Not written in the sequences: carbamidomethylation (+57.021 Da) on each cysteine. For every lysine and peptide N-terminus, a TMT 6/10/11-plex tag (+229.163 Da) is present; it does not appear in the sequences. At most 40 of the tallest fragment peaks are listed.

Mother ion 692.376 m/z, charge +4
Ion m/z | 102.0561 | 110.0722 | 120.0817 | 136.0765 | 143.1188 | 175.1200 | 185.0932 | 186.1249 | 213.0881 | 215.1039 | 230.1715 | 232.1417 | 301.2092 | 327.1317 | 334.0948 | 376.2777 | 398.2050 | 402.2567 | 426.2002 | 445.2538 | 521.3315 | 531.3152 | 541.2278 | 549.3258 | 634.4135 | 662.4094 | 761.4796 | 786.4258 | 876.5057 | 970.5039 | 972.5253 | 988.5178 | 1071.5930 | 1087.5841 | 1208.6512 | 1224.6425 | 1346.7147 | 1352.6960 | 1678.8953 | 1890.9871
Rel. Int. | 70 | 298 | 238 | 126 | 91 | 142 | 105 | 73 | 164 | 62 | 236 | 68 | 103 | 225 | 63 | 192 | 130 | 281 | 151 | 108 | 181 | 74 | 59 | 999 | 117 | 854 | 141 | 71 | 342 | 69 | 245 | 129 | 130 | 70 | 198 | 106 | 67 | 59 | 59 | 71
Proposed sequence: ATFIVDPDNVIQH[+15.9949]VSVNNLNVGR
Est. probability: 0.55
Next best: ATFIVDP[+15.9949]DNVIQHVSVNNLNVGR (0.15); other (0.30)
Positional isomers that this scan does not fully resolve.
Neutral mass: 2765.475 Da
Fragment matches (top candidate): {"175.1200": "y1", "232.1417": "y2", "445.2538": "y4", "786.4258": "y7", "972.5253": "y9", "1071.5930": "y10", "1224.6425": "y11", "1678.8953": "y15", "1890.9871": "y17", "301.2092": "b1", "402.2567": "b2", "549.3258": "b3", "662.4094": "b4", "761.4796": "b5", "876.5057": "b6", "531.3152": "b3-H2O", "521.3315": "a3", "634.4135": "a4", "185.0932": "int. DP-CO", "213.0881": "int. DP", "215.1039": "int. VD", "327.1317": "int. PDN", "426.2002": "int. PDNV", "110.0722": "immonium H", "120.0817": "immonium F", "230.1715": "intact tag"}

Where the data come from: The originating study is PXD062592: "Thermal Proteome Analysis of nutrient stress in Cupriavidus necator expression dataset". Source organism: Cupriavidus necator H16. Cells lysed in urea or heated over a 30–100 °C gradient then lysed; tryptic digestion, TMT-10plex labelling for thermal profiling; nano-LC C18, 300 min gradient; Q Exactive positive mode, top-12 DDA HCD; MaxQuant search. Sample details: strain: H16; material: cells. The protease used was trypsin. The peptides were measured on Q Exactive. Fragment peaks have been charge-reduced to 1+ wherever their charge could be determined.